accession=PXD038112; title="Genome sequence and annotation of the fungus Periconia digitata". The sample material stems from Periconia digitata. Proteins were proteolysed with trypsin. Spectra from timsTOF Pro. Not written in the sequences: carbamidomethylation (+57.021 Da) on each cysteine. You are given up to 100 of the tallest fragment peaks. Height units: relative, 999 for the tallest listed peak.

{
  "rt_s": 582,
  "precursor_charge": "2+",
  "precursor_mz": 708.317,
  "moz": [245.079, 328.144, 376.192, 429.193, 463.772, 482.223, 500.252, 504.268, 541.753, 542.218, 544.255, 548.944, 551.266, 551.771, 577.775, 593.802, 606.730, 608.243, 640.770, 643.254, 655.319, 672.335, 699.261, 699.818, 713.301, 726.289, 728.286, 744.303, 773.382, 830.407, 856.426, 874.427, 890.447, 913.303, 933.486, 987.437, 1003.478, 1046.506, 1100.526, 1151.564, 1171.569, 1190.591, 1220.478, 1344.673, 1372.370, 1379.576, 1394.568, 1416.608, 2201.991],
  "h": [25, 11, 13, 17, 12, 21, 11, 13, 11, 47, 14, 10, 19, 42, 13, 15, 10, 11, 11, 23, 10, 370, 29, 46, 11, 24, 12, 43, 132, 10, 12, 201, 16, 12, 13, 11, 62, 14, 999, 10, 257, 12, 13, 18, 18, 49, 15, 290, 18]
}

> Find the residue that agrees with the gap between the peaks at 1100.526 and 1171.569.
Here the gap is 71.043, a match for alanine (A) with its residue mass of 71.037.

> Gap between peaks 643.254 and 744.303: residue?
A residue mass of 101.048, that of threonine (T), matches the observed gap of 101.049.

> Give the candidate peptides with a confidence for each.
DEAPETTPAQSNR
Confidence: 0.99
Could also be: none close

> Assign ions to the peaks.
245.079: b2, 376.192: y3, 429.193: internal PETT, 542.218: b5, 577.775: y11-NH3++, 643.254: b6, 655.319: y6-NH3, 672.335: y6, 699.818: precursor-NH3++, 726.289: b7-H2O, 744.303: b7, 773.382: y7, 856.426: y8-H2O, 874.427: y8, 1003.478: y9, 1100.526: y10, 1171.569: y11

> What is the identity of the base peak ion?
m/z 1100.526, ion y10, the last 10 residues (PETTPAQSNR), charge 1+.

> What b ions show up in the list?
b2, b5, b6 and b7.